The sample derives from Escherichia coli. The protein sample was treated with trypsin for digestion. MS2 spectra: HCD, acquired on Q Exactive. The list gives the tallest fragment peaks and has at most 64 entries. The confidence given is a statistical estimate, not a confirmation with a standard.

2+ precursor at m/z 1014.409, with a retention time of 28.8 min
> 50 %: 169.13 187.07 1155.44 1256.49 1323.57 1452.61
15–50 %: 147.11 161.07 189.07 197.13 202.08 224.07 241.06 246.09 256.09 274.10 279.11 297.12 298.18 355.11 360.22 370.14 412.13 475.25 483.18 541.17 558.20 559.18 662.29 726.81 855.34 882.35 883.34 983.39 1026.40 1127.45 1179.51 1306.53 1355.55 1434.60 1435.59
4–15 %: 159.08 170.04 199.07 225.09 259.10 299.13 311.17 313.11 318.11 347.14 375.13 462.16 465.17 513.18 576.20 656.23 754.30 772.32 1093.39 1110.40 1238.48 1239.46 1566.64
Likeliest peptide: GMGESNPVTGNTC(+305.07)DNVK
Est. probability: 90%
PTMs: glutathionylation on C13 | Molecular formula: C77H126N24O34S3 | Monoisotopic mass: 2026.8030 Da | Explained intensity: 46% | Bond coverage: 11 of 16 | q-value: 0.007 | Taxon: Escherichia coli | Order not shown by the fragments: G1-M2, G10-C13, N15-V16
Fragment matches: 147.11 is y1, 161.07 is a2, 189.07 is b2, 246.09 is b3, 256.09 is int. GES-H2O, 274.10 is int. GES, 298.18 is int. PVT, 299.13 is int. SNP, 311.17 is int. NPV, 318.11 is int. MGE, 347.14 is a4, 360.22 is y3, 375.13 is b4, 462.16 is b5, 475.25 is y4, 558.20 is b6-H2O, 559.18 is b6-NH3, 576.20 is b6, 656.23 is b7-NH3, 726.81 is y11(2+), 772.32 is b8, 1155.44 is y8, 1238.48 is y9-H2O, 1239.46 is y9-NH3, 1256.49 is y9, 1355.55 is y10, 1434.60 is y11-H2O, 1435.59 is y11-NH3, 1452.61 is y11, 1566.64 is y12